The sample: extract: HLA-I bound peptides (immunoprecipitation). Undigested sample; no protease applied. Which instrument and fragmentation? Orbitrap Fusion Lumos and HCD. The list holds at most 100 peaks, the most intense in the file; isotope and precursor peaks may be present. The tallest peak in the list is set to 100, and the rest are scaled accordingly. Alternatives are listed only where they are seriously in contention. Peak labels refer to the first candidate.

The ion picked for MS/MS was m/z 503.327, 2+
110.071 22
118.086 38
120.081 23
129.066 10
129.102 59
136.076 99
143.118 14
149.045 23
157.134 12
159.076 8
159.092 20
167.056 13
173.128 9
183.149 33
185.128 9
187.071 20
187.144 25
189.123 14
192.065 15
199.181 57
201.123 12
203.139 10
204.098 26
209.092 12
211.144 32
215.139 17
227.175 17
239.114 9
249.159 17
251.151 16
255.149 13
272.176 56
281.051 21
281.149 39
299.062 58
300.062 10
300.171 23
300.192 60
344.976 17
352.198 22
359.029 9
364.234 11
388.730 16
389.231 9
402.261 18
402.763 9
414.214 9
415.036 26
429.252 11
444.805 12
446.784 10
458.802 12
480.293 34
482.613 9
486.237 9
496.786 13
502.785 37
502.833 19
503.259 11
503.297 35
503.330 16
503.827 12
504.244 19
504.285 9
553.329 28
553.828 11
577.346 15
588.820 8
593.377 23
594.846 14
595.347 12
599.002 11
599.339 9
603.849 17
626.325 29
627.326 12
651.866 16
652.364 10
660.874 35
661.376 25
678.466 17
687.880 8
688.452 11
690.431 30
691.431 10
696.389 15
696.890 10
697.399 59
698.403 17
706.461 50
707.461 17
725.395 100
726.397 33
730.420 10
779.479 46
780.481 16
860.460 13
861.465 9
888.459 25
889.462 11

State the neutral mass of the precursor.
Take the m/z, subtract 1.00728, multiply what remains by 2, and you get 1004.639 Da.

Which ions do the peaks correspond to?
110.07 → immonium H
185.13 → y2-H2O+
199.18 → a2+
203.14 → y2+
227.18 → b2+
300.19 → y3+
402.26 → b7++
402.76 → b7++ 13C
446.78 → y8++
458.80 → b8++
503.33 → precursor++
503.83 → precursor++ 13C
593.38 → b5+
678.47 → a6+
688.45 → b6-H2O+
706.46 → b6+
707.46 → b6+ 13C
779.48 → y7+
780.48 → y7+ 13C

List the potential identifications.
LLKTHLPLA
ID confidence: 0.99